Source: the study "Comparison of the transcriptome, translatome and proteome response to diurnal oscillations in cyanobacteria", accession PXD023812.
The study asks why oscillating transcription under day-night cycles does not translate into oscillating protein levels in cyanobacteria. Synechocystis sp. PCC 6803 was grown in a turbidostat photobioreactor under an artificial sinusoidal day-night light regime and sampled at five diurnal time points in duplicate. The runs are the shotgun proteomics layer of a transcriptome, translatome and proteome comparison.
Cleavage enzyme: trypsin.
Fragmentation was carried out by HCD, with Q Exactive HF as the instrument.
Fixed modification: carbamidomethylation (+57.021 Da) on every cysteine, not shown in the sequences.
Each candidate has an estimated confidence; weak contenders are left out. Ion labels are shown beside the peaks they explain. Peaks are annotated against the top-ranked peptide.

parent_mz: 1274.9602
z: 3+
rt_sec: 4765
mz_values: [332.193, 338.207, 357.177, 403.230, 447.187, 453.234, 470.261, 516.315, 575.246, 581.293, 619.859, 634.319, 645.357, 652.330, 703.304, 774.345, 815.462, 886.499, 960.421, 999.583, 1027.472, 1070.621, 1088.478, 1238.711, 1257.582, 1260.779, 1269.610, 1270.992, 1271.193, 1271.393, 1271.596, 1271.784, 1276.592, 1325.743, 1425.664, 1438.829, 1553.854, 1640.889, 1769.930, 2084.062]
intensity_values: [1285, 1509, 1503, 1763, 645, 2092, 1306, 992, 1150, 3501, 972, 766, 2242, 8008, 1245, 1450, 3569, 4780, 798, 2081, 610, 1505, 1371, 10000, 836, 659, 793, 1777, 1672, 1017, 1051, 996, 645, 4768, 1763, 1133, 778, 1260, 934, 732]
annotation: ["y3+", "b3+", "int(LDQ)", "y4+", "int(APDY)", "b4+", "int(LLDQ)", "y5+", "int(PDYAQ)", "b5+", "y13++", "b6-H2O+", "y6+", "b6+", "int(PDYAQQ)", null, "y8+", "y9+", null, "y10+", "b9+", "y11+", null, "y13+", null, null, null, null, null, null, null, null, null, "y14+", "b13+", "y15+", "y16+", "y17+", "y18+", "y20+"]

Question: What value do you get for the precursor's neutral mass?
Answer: Mass (neutral) 3821.859 Da, computed as (m/z − 1.00728) × 3.

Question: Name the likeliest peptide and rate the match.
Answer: (pyro)-QLLDQAPDYAQQAWQWQESDLSPAAIAGIEIAGQK
Conf.: 99%

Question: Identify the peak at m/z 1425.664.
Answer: mz=1425.664; ion=b13+; description=the first 13 residues (QLLDQAPDYAQQA), charge 1+

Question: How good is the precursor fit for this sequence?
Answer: Compared with the calculated m/z (1274.9585), the error amounts to +1.3 ppm.

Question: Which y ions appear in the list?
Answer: y3, y4, y5, y6, y8, y9, y10, y11, y13, y14, y15, y16, y17, y18 and y20.